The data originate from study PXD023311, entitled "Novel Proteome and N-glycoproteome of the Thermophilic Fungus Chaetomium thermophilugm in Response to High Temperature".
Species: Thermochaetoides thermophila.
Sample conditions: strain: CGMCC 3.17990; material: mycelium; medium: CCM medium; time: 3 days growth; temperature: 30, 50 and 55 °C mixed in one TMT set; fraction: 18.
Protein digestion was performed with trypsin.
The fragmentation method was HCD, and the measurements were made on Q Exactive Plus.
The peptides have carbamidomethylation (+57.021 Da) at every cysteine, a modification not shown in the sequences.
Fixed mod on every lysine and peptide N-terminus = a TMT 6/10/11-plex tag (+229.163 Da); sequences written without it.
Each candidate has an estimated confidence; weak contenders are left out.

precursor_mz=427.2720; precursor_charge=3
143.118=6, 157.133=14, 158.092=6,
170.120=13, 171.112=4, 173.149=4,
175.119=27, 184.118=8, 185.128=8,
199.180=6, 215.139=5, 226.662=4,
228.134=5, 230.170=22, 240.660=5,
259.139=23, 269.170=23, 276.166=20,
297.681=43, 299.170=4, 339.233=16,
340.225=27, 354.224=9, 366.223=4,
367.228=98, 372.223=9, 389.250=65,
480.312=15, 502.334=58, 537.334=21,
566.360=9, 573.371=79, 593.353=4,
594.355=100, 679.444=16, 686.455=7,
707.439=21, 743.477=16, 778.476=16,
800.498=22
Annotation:
175.12  y1
276.17  y2
389.25  y3
502.33  y4
573.37  y5
686.46  y6
743.48  y7
800.50  y8
367.23  b1
184.12  b1^2
480.31  b2
240.66  b2^2
537.33  b3
269.17  b3^2
594.36  b4
297.68  b4^2
707.44  b5
354.22  b5^2
778.48  b6
158.09  y1-NH3
259.14  y2-NH3
372.22  y3-NH3
339.23  a1
566.36  a4
679.44  a5
143.12  internal LG-CO
157.13  internal LA-CO
171.11  internal LG
185.13  internal LA
215.14  internal IT
228.13  internal LGG
299.17  internal GGLA
230.17  tag ion
First choice: HLGGLAIITR (almost certain, 99%)
Formula: C55[13C]4H103N16[15N]O14 | Theoretical neutral mass: 1278.7975 Da | Error: -2.6 ppm | Bonds covered: 9 of 9 | Protein match: Aconitate hydratase, mitochondrial (CTHT_0048840, G0SB45) | Protein's organism: Chaetomium thermophilum | Precursor neutral mass: 1278.794 Da | Order not shown by the fragments: none